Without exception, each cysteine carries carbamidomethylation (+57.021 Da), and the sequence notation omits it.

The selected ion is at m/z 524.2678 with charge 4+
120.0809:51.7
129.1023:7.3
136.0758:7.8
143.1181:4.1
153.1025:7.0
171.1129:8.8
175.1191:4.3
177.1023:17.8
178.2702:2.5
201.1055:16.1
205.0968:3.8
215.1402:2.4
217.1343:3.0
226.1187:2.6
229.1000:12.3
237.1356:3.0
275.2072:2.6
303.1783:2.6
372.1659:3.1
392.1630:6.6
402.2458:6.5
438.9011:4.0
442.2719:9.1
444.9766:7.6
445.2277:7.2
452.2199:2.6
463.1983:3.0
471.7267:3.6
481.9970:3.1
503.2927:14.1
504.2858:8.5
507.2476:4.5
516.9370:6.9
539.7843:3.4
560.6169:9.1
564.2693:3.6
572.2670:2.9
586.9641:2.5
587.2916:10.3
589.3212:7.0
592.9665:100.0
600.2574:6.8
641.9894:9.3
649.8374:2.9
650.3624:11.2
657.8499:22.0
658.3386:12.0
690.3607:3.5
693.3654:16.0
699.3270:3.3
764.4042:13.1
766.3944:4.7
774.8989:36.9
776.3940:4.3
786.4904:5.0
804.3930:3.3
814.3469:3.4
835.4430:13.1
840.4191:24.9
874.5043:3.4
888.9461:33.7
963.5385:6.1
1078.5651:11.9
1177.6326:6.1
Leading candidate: LGFPMYAHVDKANFTVQR (99%)
Labelled peaks:
| m/z | ion |
|---|---|
| 120.0809 | imm. F |
| 136.0758 | imm. Y |
| 143.1181 | a2 |
| 153.1025 | b2-H2O |
| 171.1129 | b2 |
| 175.1191 | y1 |
| 177.1023 | internal GF-CO |
| 201.1055 | internal PM-CO |
| 205.0968 | internal GF |
| 229.1000 | internal PM |
| 237.1356 | internal HV |
| 303.1783 | y2 |
| 372.1659 | internal YAH |
| 392.1630 | internal PMY |
| 402.2458 | y3 |
| 438.9011 | y11+++ |
| 444.9766 | y15++++ |
| 445.2277 | y15++++ 13C |
| 463.1983 | internal PMYA |
| 503.2927 | y4 |
| 516.9370 | y13+++ |
| 539.7843 | y9++ |
| 560.6169 | y14+++ |
| 589.3212 | y10++ |
| 592.9665 | y15+++ |
| 600.2574 | internal PMYAH |
| 641.9894 | y16+++ |
| 650.3624 | y5 |
| 657.8499 | y11++ |
| 693.3654 | y12++ |
| 699.3270 | internal PMYAHV |
| 764.4042 | y6 |
| 774.8989 | y13++ |
| 835.4430 | y7 |
| 840.4191 | y14++ |
| 888.9461 | y15++ |
| 963.5385 | y8 |
| 1078.5651 | y9 |
| 1177.6326 | y10 |

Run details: The sample was sourced from Mus musculus. The study profiles the protein composition of 80S monosomes purified from nine adult mouse tissues to look for tissue-specific ribosome heterogeneity. It also profiles testes at 1, 2, 3 and 4 weeks after birth to follow ribosome composition during testis development. Conditions of this sample: material: kidney; time: adult; extract: 80S ribosome (monosome) proteins. The proteins were cleaved with trypsin. Fragmentation: HCD; instrument: Orbitrap Fusion Lumos.